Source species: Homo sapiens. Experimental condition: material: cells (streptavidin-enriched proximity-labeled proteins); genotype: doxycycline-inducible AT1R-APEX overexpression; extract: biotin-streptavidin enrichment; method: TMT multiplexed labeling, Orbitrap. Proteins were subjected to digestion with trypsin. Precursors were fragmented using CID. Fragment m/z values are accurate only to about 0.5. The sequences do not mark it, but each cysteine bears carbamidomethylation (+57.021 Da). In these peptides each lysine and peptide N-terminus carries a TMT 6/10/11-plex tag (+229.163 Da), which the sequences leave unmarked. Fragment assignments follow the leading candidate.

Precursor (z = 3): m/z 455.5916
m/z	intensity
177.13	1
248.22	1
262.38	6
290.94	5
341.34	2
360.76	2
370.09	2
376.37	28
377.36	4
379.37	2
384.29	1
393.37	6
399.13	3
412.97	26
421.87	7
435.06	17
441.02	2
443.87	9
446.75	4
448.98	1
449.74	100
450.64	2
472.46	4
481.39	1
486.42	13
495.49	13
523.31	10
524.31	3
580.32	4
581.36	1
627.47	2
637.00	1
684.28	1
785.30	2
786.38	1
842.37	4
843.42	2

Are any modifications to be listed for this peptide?
No modifications to list.

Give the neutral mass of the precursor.
The calculation (m/z − 1.00728) × 3 returns 1363.753 Da.

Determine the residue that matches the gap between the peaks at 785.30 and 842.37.
Measured gap 57.07 versus residue mass 57.02: a match to glycine (G).

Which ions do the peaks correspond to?
y1 at 376.37, y2 at 523.31, y2 2+ at 262.38, y3 at 580.32, b4 at 684.28, b5 at 785.30, b5 2+ at 393.37, b6 at 842.37, b6 2+ at 421.87, b7 2+ at 495.49, b6-H2O 2+ or y6 2+ at 412.97, b7-H2O 2+ or y7-NH3 2+ at 486.42, parent-H2O 3+ at 449.74, y1 M+1 at 377.36, y2 M+1 at 524.31, y3 M+1 at 581.36, b5 M+1 at 786.38, b6 M+1 at 843.42

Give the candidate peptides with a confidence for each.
{"FYSGTGFK": "high, 99%"}

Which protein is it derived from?
V-type proton ATPase 116 kDa subunit a 1 (ATP6V0A1, Q93050), residues 814 to 821.

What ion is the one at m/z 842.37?
For m/z 842.37, the assignment is b6: the first 6 residues (FYSGTG), charge 1+.